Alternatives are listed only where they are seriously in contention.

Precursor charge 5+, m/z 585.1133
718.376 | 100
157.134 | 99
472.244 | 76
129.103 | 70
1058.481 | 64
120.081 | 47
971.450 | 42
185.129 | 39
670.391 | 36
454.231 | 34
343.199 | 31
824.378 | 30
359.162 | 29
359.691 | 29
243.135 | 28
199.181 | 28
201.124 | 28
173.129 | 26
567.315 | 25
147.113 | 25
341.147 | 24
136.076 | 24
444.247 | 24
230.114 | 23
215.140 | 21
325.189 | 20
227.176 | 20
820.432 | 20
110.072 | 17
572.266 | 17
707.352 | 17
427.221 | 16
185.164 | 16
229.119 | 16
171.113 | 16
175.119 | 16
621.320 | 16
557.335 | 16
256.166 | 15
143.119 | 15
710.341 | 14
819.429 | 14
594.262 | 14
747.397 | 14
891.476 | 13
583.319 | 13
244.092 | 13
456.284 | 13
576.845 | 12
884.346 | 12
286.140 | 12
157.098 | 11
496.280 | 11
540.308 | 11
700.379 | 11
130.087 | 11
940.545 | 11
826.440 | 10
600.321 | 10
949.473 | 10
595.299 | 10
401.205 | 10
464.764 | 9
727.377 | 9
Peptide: ALNDQHVLLEGTLLKPNM(ox)VTPGSDSKK
Est. probability: 60%
Not ruled out: none found
Observed mass: 2920.530 Da
Explained peaks:
110.07,H immonium
129.10,y1-18
130.09,y1-17
147.11,y1
157.13,a2
185.13,b2
359.69,y7^2
401.21,y8-18^2
572.27,internal PGSDSK
621.32,y6
718.38,y7
819.43,y8
891.48,b8

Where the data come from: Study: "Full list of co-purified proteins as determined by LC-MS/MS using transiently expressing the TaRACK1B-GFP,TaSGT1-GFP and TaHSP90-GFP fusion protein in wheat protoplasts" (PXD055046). The analysed material came from Triticum aestivum. Experimental condition: material: protoplasts; genotype: transient expression of TaSGT1-GFP; treatment: bait TaSGT1-GFP; time: 16 h after transfection; extract: immunoprecipitation eluate. Protein cleavage by trypsin. The technique used to fragment the peptides was HCD.